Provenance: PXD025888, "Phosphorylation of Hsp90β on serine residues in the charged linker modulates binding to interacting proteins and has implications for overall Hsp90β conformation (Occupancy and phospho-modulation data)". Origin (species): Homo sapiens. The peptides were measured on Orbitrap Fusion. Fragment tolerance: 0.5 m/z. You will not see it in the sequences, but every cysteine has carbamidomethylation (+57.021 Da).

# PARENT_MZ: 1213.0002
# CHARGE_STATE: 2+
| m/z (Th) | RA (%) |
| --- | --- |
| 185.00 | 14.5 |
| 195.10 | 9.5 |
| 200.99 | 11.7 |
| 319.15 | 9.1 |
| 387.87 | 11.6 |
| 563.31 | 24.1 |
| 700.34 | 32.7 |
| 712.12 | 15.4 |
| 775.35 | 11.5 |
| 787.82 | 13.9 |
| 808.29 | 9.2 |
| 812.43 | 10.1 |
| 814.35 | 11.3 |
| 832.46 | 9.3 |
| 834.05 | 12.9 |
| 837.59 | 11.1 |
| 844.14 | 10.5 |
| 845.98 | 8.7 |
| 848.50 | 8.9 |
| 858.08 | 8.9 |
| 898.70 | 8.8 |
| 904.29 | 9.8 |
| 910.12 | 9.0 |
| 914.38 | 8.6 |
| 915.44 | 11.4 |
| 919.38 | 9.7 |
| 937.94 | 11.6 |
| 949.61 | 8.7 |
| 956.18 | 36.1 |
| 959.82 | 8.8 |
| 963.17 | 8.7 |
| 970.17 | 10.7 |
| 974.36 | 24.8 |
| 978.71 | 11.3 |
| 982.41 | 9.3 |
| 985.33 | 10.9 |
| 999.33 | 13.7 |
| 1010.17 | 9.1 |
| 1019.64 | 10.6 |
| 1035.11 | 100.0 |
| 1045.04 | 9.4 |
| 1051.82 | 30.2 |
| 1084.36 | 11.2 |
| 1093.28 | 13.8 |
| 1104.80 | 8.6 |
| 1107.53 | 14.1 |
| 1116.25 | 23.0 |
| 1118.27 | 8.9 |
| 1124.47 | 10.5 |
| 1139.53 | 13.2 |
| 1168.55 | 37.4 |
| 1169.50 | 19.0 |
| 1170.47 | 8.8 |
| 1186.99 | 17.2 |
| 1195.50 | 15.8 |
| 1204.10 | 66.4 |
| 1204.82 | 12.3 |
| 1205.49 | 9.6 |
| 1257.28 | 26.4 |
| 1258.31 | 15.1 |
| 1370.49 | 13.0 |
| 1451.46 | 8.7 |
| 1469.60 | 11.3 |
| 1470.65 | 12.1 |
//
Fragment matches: no assignments
Assignment: none found
Neutral mass: 2423.986 Da